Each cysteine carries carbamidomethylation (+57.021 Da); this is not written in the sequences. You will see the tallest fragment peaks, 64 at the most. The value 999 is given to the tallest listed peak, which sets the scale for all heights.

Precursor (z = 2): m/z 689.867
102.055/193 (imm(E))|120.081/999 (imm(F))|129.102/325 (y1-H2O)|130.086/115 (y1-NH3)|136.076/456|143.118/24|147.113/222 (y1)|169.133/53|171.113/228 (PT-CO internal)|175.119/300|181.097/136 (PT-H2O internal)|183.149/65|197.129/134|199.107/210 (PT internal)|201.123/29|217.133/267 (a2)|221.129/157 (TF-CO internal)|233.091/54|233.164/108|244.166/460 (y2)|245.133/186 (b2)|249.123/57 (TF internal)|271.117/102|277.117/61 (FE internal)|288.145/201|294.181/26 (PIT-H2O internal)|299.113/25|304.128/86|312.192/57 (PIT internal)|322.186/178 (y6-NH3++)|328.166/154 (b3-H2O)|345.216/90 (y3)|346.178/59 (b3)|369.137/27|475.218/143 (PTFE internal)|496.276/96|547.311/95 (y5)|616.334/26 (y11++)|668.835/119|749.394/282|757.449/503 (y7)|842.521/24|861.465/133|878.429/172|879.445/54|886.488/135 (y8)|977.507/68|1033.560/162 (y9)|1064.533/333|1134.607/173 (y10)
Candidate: FPTFEPITTTPK - 0.99
Calculated mass: 1377.7180 Da; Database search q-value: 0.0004; Measured neutral mass: 1377.719 Da; Order not fixed by the main ion series: P6-I7

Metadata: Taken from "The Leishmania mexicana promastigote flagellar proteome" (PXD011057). This one is from Leishmania mexicana MHOM/GT/2001/U1103. The protein sample was treated with trypsin for digestion. Acquired on Q Exactive.